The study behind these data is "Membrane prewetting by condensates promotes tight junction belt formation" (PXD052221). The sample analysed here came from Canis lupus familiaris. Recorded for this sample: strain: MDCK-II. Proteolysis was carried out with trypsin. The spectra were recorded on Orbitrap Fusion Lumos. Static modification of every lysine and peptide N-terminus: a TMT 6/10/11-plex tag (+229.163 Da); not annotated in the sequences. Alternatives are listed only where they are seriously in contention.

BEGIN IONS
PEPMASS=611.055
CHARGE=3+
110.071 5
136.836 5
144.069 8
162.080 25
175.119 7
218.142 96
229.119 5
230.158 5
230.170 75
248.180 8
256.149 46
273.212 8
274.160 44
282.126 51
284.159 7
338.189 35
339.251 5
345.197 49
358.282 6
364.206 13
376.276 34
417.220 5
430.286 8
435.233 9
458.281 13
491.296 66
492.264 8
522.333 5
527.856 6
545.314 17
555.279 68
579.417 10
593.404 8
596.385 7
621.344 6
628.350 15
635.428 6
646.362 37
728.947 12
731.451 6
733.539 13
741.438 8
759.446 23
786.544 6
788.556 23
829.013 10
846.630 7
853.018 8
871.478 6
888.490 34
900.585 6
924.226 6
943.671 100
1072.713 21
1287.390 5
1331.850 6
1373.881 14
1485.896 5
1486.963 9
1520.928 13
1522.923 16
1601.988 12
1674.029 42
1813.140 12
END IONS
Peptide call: DLSTIEPLKK - moderate, 65%; alternatively DISTLEPLKK - very low, 30%
Interpreted peaks for the leading candidate: {"230.170": "cleaved tag", "345.197": "b1+", "376.276": "y1+", "430.286": "a2+", "458.281": "b2+", "527.856": "y5-H2O++", "545.314": "b3+", "593.404": "y6++", "628.350": "b4-H2O+", "646.362": "b4+", "731.451": "a5+", "733.539": "y2+", "741.438": "b5-H2O+", "759.446": "b5+", "888.490": "b6+", "943.671": "y4+", "1072.713": "y5+", "1373.881": "y8+", "1486.963": "y9+"}